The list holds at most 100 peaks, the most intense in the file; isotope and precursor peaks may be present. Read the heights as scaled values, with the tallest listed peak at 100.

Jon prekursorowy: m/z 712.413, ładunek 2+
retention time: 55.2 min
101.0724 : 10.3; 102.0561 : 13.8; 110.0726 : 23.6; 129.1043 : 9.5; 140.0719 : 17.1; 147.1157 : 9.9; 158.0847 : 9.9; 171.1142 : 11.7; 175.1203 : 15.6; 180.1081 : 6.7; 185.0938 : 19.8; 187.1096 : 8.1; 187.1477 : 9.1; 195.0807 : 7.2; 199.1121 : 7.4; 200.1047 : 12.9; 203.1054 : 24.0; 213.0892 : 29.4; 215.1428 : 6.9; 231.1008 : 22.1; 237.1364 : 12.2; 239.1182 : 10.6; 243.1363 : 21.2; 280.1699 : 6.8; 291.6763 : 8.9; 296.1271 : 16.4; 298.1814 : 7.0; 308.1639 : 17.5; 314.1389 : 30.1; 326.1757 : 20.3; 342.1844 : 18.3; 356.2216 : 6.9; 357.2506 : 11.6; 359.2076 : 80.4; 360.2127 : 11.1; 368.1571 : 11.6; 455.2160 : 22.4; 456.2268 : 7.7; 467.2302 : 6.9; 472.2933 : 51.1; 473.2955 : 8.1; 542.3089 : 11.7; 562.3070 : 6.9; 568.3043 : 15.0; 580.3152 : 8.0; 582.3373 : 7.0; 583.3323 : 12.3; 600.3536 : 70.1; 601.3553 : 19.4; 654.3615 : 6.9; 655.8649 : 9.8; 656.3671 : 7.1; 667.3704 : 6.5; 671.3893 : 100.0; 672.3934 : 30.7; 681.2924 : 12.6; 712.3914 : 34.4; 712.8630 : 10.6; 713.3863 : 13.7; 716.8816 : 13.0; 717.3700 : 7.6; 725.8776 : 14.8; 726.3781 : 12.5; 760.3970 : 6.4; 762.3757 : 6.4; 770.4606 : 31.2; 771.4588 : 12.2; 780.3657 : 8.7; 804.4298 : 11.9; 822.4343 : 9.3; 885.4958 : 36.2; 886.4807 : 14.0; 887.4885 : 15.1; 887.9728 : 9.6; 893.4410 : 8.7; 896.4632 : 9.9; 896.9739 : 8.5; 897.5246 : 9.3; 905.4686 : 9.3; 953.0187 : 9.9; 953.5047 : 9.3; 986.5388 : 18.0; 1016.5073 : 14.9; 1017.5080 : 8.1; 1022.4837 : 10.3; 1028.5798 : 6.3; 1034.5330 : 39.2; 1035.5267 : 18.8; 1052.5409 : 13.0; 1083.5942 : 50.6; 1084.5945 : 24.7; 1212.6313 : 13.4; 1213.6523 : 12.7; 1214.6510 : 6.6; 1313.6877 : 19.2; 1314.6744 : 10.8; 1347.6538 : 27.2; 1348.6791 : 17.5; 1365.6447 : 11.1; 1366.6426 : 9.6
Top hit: LPGQMAGTPITPLK, probability 65%
Neutral mass: 1422.811 Da
Ions assigned:
| m/z | ion |
|---|---|
| 147.1157 | y1 |
| 357.2506 | y3 |
| 897.5246 | y9 |
| 1028.5798 | y10 |
| 1213.6523 | y12 |
| 655.8649 | y13^2+ |
| 101.0724 | imm Q |
| 656.3671 | y13^2+ isotope |
| 1214.6510 | y12 isotope |

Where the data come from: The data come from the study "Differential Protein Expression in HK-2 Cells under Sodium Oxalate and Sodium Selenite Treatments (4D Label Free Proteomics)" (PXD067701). Species of origin: Homo sapiens. Sample conditions: strain: HK-2; material: cells. Cleaved with trypsin. Spectra were acquired by HCD fragmentation; the instrument was Q Exactive.